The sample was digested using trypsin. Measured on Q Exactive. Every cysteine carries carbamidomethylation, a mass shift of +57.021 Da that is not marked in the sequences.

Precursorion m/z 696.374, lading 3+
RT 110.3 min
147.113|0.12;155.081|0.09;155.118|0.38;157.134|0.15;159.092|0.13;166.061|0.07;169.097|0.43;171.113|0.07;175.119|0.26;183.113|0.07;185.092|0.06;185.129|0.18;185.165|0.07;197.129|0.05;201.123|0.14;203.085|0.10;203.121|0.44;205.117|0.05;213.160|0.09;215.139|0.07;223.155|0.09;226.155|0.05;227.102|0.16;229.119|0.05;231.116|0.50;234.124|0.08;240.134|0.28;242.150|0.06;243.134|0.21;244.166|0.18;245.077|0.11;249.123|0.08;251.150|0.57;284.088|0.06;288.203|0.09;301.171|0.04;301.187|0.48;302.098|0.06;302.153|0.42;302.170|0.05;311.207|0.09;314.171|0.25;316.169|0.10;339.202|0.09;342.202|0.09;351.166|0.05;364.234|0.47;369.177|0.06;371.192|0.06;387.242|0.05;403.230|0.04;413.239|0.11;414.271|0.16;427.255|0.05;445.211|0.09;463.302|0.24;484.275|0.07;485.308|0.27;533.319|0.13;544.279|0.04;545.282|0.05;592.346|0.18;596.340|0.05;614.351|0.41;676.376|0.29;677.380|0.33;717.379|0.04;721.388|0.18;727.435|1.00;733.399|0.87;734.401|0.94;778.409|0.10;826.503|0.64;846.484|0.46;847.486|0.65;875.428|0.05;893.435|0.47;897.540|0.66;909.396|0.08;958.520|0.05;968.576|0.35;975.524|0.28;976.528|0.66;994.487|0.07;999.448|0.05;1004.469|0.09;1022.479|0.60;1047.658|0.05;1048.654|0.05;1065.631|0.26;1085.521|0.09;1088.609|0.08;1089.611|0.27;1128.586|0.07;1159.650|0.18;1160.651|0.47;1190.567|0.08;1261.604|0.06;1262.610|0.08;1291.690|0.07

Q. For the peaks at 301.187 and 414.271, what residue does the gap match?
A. A residue mass of 113.084, that of leucine or isoleucine (L/I), matches the observed gap of 113.084.

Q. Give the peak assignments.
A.
mz,ion
147.113,y1 +K
244.166,y2 +P
301.187,y3 +G
414.271,y4 +L
485.308,y5 +A
614.351,y6 +E
727.435,y7 +I
826.503,y8 +V
897.540,y9 +A
968.576,y10 +A
1065.631,y11 +P
533.319,y11++
251.150,b2 +LH
364.234,b3 +I
463.302,b4 +V
592.346,b5 +E
721.388,b6 +E
778.409,b7 +G
893.435,b8 +D
1022.479,b9 +E
1190.567,b11 +PA
1261.604,b12 +A
226.155,y2-H2O
596.340,y6-H2O
1291.690,y13-H2O
875.428,b8-H2O
1004.469,b9-H2O
223.155,a2
994.487,a9
240.134,int(PAA)
242.150,int(AAV)
284.088,int(EGD-H2O)
302.098,int(EGD)
314.171,int(IEA)
339.202,int(PAAV)
342.202,int(IVE)
369.177,int(EPAA)
371.192,int(EALG)
413.239,int(AVIE)
427.255,int(IEAL)
1262.610,b12 13C

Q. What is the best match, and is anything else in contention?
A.
  LHIVEEGDEPAAVIEALGPK	0.99

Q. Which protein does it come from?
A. Scinderin like b (A0A8C4EKS0), residues 202 to 221 (not unique: other genes encoding it, 5).

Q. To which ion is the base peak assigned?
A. m/z 727.435 corresponds to y7, i.e. the last 7 residues (IEALGPK), charge 1+.